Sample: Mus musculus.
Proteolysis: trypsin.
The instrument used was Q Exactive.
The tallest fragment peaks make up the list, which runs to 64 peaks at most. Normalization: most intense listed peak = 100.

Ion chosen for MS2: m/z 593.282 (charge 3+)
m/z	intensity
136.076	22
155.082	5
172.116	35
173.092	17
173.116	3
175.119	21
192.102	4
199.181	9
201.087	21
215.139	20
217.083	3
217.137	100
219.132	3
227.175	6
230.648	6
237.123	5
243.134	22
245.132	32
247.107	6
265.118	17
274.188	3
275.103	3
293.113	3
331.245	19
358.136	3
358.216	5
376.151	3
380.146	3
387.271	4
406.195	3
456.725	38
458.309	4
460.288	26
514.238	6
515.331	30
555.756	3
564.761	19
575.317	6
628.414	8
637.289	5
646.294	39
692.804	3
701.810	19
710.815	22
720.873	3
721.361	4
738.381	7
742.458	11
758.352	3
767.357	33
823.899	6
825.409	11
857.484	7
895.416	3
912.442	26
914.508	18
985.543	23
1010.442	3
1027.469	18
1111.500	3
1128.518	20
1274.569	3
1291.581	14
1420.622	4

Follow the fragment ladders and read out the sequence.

The precursor ion (m/z 593.282, charge 3+) has a neutral mass of 1776.824 Da.

y series read C-terminus first; origin at water plus a proton (19.018):
y1 175.119: +156.101 = R
y2 331.245: +156.126 = K(+28.03)
y3 460.288: +129.043 = E
y4 575.317: +115.029 = D
y5 738.381: +163.064 = Y
y6 825.409: +87.028 = S
y7 912.442: +87.033 = S
y8 1027.469: +115.027 = D
y9 1128.518: +101.049 = T
y10 1291.581: +163.063 = Y
y11 1420.622: +129.041 = E
From: last y ion; to: whole peptide (MH+); difference: 357.21 = an unresolved gap

b series, read from the N-terminus, beginning at a proton (1.007):
b2 245.132: +244.125 = perhaps F + P, or L/I + M (order unknown)
b3 358.216: +113.084 = L/I

Sequence with mass gaps: [244.125]LEYTDSSYDEK(+28.03)R. Read L as L or I.

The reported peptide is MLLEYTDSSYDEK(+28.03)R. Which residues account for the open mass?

244.125 Da is ML, whose residues add up to 244.125.
Whole peptide: calculated 1776.824 Da, measured 1776.824.

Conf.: good, 90%
Peak assignments: 136.076 (immonium Y) | 175.119 (y_1) | 199.181 (int LL-CO) | 215.139 (int LE-CO) | 217.083 (int TD) | 217.137 (a_2) | 227.175 (int LL) | 230.648 (y_3^2+) | 237.123 (int YT-CO) | 243.134 (int LE) | 245.132 (b_2) | 247.107 (int YT-H2O) | 265.118 (int YT) | 275.103 (int EY-H2O) | 293.113 (int EY) | 331.245 (y_2) | 358.216 (b_3) | 380.146 (int YTD) | 406.195 (int LEY) | 456.725 (y_7^2+) | 460.288 (y_3) | 514.238 (y_8^2+) | 555.756 (y_9-H2O^2+) | 564.761 (y_9^2+) | 575.317 (y_4) | 637.289 (y_10-H2O^2+) | 646.294 (y_10^2+) | 701.810 (y_11-H2O^2+) | 710.815 (y_11^2+) | 738.381 (y_5) | 758.352 (y_12-H2O^2+) | 767.357 (y_12^2+) | 823.899 (y_13^2+) | 825.409 (y_6) | 895.416 (y_7-NH3) | 912.442 (y_7) | 1010.442 (y_8-NH3) | 1027.469 (y_8) | 1111.500 (y_9-NH3) | 1128.518 (y_9) | 1291.581 (y_10) | 1420.622 (y_11)